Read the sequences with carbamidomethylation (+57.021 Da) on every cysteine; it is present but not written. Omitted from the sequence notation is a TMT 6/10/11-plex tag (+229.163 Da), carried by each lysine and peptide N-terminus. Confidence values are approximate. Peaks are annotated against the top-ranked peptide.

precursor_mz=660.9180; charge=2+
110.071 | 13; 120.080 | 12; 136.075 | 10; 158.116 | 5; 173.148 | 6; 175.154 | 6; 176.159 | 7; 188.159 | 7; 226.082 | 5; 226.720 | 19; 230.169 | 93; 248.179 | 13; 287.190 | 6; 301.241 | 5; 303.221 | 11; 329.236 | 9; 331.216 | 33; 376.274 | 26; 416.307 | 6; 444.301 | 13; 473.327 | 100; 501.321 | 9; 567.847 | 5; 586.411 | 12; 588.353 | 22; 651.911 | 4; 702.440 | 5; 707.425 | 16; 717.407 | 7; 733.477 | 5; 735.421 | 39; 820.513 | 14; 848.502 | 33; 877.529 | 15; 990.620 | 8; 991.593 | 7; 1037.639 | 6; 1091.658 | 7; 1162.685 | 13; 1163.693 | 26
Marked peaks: 376.274 y1 +K; 473.327 y2 +P; 586.411 y3 +L; 733.477 y4 +F; 820.513 y5 +S; 877.529 y6 +G; 990.620 y7 +I; 331.216 b1 +T; 444.301 b2 +I; 501.321 b3 +G; 588.353 b4 +S; 735.421 b5 +F; 848.502 b6 +L; 717.407 b5-H2O; 303.221 a1; 416.307 a2; 707.425 a5; 651.911 prec-H2O²⁺; 120.080 immonium F; 230.169 whole tag
Peptide call: TIGSFLPK (prob. 99%)
PTMs: only the fixed ones
Elemental formula: C57[13C]8H107N11[15N]2O15
Calculated monoisotopic mass: 1319.8219 Da
Error: -0.3 ppm
Cleavages seen: 7 of 7
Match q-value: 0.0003
Neutral mass: 1319.821 Da

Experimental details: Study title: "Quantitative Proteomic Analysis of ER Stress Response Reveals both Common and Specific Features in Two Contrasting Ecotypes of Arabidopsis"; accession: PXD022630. This one is from Arabidopsis thaliana. The sample: material: whole seedlings. Cleavage enzyme: trypsin. For these measurements the instrument was Q Exactive and fragmentation was done by HCD.